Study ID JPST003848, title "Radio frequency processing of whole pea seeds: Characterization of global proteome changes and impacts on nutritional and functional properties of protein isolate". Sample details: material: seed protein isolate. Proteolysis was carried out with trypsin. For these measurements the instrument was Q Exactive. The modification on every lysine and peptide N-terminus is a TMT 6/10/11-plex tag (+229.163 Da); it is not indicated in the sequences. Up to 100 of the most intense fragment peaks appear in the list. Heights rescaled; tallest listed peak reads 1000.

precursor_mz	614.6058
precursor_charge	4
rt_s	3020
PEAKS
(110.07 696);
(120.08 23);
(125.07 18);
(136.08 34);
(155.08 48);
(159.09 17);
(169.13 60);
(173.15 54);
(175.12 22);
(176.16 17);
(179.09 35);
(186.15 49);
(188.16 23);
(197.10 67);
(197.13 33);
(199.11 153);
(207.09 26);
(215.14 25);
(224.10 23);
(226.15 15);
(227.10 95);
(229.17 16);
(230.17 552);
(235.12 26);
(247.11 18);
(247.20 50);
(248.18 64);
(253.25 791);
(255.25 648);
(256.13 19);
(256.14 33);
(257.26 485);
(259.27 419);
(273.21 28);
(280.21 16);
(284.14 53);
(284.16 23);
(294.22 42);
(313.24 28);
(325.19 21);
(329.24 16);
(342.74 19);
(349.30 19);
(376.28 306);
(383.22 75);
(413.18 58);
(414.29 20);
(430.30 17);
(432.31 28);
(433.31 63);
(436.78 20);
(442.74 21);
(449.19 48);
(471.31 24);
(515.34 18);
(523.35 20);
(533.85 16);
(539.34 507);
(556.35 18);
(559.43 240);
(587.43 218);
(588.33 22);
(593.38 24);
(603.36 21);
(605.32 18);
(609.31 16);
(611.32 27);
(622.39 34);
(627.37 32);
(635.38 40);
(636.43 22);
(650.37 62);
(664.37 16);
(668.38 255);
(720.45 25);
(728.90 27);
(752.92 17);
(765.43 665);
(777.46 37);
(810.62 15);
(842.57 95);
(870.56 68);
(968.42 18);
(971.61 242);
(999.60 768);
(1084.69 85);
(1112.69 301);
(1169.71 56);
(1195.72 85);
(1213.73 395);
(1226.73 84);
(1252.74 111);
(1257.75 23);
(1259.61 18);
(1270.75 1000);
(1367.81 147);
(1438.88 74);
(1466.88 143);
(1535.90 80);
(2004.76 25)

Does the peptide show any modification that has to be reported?
No, none to report.

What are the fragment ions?
376.28: y1, 539.34: y2, 668.38: y3, 765.43: y4, 383.22: y4²⁺, 728.90: y11²⁺, 587.43: b1, 294.22: b1²⁺, 342.74: b2²⁺, 870.56: b3, 999.60: b4, 1112.69: b5, 1213.73: b6, 1270.75: b7, 1367.81: b8, 1466.88: b9, 777.46: b10²⁺, 650.37: y3-H2O, 442.74: y5-H2O²⁺, 1195.72: b6-H2O, 1252.74: b7-H2O, 627.37: b7-NH3²⁺, 1535.90: b10-H2O, 559.43: a1, 842.57: a3, 971.61: a4, 1084.69: a5, 1438.88: a9, 155.08: int(GP), 169.13: int(PV-CO), 197.13: int(PV), 199.11: int(PE-CO), 215.14: int(IT), 227.10: int(PE), 235.12: int(HP), 256.13: int(TGP), 256.14: int(PW-CO), 284.14: int(PW), 284.16: int(PVS), 413.18: int(PWE), 110.07: H immonium, 136.08: Y immonium, 159.09: W immonium, 230.17: intact tag

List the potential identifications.
KPWEITGPVSHPEYK (prob. 99%)